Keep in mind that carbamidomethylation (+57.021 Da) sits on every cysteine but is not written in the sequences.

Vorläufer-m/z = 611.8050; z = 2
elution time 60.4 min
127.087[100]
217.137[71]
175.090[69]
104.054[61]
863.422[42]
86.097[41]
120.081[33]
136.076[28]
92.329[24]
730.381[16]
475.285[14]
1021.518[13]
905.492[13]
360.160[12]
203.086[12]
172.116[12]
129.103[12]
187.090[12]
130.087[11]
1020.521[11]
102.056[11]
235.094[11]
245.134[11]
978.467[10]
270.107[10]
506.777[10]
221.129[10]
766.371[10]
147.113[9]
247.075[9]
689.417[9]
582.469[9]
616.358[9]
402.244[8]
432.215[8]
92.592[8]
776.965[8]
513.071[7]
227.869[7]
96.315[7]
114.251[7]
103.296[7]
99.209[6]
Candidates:
#1 AMDTDTLTQVK [99%]
PTMs: none
Formula: C50H87N13O20S
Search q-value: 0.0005
Ions assigned: 147.113 [y1 +K], 475.285 [y4 +TQV], 689.417 [y6 +TL], 905.492 [y8 +TD], 1020.521 [y9 +D], 203.086 [b2 +AM], 129.103 [y1-H2O], 130.087 [y1-NH3], 175.090 [a2], 86.097 [L/I immonium], 104.054 [M immonium], 1021.518 [y9 13C]

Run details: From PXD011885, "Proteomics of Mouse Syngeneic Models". Material from Mus musculus was analysed. Experimental condition: strain: RENCA; tumor type: renal cancer; extract: membrane-enriched fraction. Protease: trypsin. Instrument = Q Exactive; fragmentation = HCD.